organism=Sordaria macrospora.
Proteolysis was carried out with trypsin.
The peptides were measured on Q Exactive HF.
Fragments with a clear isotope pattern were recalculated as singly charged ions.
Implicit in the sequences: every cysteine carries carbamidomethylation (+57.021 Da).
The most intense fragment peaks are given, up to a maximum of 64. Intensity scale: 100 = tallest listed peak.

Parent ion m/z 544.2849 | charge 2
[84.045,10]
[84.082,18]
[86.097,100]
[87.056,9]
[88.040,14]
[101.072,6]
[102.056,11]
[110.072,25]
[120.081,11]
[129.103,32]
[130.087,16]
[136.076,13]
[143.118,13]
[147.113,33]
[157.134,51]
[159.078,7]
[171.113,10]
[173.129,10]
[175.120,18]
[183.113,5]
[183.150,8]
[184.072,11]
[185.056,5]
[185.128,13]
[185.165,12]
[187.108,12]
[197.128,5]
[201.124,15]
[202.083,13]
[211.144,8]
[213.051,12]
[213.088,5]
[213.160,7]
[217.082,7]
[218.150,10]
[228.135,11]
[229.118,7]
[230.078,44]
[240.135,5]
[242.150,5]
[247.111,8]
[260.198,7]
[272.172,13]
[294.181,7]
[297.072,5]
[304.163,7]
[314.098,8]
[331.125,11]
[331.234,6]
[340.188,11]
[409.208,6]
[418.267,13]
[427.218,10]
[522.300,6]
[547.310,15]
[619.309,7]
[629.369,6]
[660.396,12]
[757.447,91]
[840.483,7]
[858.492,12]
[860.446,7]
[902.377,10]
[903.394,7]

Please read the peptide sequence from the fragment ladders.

The precursor sits at m/z 544.2849 with charge 2+, so the neutral mass is 1086.555 Da.

The y series is read from the C-terminus and starts from water plus a proton (19.018):
y1 147.113: +128.095 = K
y2 218.150: +71.037 = A
y3 331.234: +113.084 = L/I
y4 418.267: +87.033 = S
y5 547.310: +129.043 = E
y6 660.396: +113.086 = L/I
y7 757.447: +97.051 = P
y8 858.492: +101.045 = T
Last y ion to MH+: 229.07 = a gap consistent with D + N

The b ladder begins at 1.007 (a proton) and is read from the N-terminus:
b2 230.078: +229.071 = a gap consistent with D + N
b3 331.125: +101.047 = T

What the steps support is <229.071>TPLESLAK; they leave the rest open. L stands for leucine or isoleucine, which have the same mass.

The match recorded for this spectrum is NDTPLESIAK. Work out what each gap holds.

- ND: calculated 229.070, observed 229.071
The whole peptide comes to 1086.556 Da, against 1086.555 measured.

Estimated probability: 99%
Peaks accounted for:
- 86.097: immonium L/I
- 757.447: y_7+
- 157.134: int. IA-CO
- 230.078: b_2+
- 147.113: y_1+
- 129.103: y_1-H2O+
- 84.082: immonium K-NH3
- 130.087: y_1-NH3+
- 201.124: y_2-NH3+
- 547.310: y_5+
- 88.040: immonium D
- 185.128: int. IA
- 202.083: a_2+
- 418.267: y_4+
- 213.051: b_2-NH3+
- 858.492: y_8+
- 660.396: y_6+
- 340.188: int. PLE
- 331.125: b_3+
- 102.056: immonium E
- 84.045: immonium E-H2O
- 218.150: y_2+
- 427.218: int. DTPL
- 87.056: a_1+
- 314.098: b_3-NH3+
- 183.150: int. PL-CO
- 211.144: int. PL
- 840.483: y_8-H2O+
- 217.082: int. DT
- 331.234: y_3+